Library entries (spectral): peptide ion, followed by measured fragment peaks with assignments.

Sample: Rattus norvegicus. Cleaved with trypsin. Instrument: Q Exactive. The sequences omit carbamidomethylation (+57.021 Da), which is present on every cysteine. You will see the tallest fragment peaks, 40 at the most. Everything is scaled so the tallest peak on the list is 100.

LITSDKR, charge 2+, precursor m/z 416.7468
(719.404 13) (y6)
(694.335 4)
(662.322 6)
(653.339 4)
(646.348 29)
(607.318 24)
(606.325 100) (y5)
(589.299 5) (y5-NH3)
(588.311 5) (y5-H2O)
(562.294 4)
(550.282 3)
(549.291 9)
(505.276 13) (y4)
(500.229 5)
(436.202 18)
(349.172 5)
(303.663 5) (y5(2+))
(303.211 71) (y2)
(262.141 4)
(244.127 4) (internal DK)
(235.118 3)
(232.139 4)
(227.175 12) (b2)
(215.140 4) (internal IT)
(211.143 5)
(199.181 73) (a2)
(186.087 13)
(183.150 8)
(175.119 30) (y1)
(169.061 15)
(152.034 8)
(147.113 7)
(143.082 6)
(141.065 5)
(130.087 5)
(129.102 18)
(129.065 9)
Confidence in the match: high

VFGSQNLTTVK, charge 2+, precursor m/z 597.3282
(1094.606 9)
(947.519 57) (y9)
(930.495 10) (y9-NH3)
(929.518 11) (y9-H2O)
(890.492 11) (y8)
(814.410 7)
(803.453 8) (y7)
(734.421 7)
(733.422 7)
(675.399 12) (y6)
(562.317 13)
(561.357 7) (y5)
(449.230 15)
(448.278 16) (y4)
(378.200 8)
(347.230 10) (y3)
(343.231 7)
(288.202 14)
(247.144 17) (b2)
(244.163 11)
(235.143 11)
(234.146 9)
(229.119 12)
(219.149 68) (a2)
(215.139 9) (internal LT)
(201.122 27) (internal TV)
(197.129 8) (internal LT-H2O)
(187.109 14)
(183.111 8) (internal TV-H2O)
(175.118 26)
(173.128 8) (internal TV-CO)
(171.112 6)
(147.113 40) (y1)
(145.061 7) (internal GS)
(143.118 8)
(136.075 70)
(130.086 22) (y1-NH3)
(129.102 57) (y1-H2O)
(127.086 6)
(120.080 100) (Imm-F)
Confidence in the match: high